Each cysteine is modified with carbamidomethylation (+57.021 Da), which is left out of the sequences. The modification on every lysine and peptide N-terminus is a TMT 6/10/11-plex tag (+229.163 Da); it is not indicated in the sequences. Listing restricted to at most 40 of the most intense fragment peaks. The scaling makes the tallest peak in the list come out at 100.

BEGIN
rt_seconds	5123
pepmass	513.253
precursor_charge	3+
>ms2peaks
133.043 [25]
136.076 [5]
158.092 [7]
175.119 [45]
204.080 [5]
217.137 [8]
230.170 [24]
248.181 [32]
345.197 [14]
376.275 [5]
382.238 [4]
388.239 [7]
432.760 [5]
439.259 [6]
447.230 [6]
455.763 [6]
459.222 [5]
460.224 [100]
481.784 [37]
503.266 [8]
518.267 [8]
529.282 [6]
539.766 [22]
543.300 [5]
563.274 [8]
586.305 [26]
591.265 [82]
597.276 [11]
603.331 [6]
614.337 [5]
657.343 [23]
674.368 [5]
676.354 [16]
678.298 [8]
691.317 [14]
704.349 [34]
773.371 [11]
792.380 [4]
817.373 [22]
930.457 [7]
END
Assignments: Imm-C(cam) 133.043; y1-NH3 158.092; y1 175.119; cleaved tag 230.170; b1 345.197; b2 460.224; y4-NH3 529.282; y9++ 539.766; a3 563.274; y5-NH3 586.305; b3 591.265; y10++ 597.276; y5 603.331; y6-NH3 657.343; y6 674.368; a4 676.354; b4 704.349; y7-NH3 817.373; y8-NH3 930.457
Sequence: DDMLCAGNTRR
Probability: 0.99
Other contenders: n/a
Elemental formula: C57[13C]4H105N20[15N]O21S2
Calculated mass: 1536.7340 Da
Backbone bonds with an ion: 7 of 10
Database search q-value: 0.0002
Neutral mass: 1536.737 Da

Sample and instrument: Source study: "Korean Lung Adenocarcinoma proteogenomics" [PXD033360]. The biological material was derived from Homo sapiens. Sample conditions: material: lung tissue; clinical group: never-smoker lung adenocarcinoma without EGFR or ALK alteration; extract: tryptic peptides, high-pH reversed-phase fraction, global proteome; fraction: 3. Proteolysis was carried out with trypsin. Instrument: Q Exactive (fragmentation by HCD).